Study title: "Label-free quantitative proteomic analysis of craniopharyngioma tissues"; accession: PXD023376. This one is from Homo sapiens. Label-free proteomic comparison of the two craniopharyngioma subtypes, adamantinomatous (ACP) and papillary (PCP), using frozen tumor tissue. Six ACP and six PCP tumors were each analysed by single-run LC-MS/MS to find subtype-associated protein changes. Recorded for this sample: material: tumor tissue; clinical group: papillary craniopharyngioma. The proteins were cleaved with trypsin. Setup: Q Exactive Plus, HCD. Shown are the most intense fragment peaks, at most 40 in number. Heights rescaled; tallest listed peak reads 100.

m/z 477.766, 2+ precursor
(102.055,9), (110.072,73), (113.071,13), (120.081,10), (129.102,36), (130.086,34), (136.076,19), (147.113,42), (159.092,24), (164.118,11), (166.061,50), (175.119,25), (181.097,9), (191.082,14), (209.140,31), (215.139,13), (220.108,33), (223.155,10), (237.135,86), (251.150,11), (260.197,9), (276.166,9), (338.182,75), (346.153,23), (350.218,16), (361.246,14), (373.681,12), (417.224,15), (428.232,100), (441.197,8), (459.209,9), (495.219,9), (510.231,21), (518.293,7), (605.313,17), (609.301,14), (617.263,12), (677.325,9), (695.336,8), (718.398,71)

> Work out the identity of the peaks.
428.232,y7++
237.135,b2
110.072,immonium H
718.398,y6
147.113,y1
129.102,y1-H2O
130.086,y1-NH3
209.140,a2
605.313,y5
350.218,b3
361.246,y3
215.139,internal TL
251.150,internal HL
223.155,internal HL-CO
102.055,immonium E
260.197,y2
495.219,internal HLED
677.325,b6-H2O
459.209,internal LEDT
695.336,b6

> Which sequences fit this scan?
VHLEDTLK
Assignment confidence: almost certain, 99%

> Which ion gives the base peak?
m/z 428.232, ion y7++, the last 7 residues (HLEDTLK), charge 2+.

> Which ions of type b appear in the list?
b2, b3 and b6.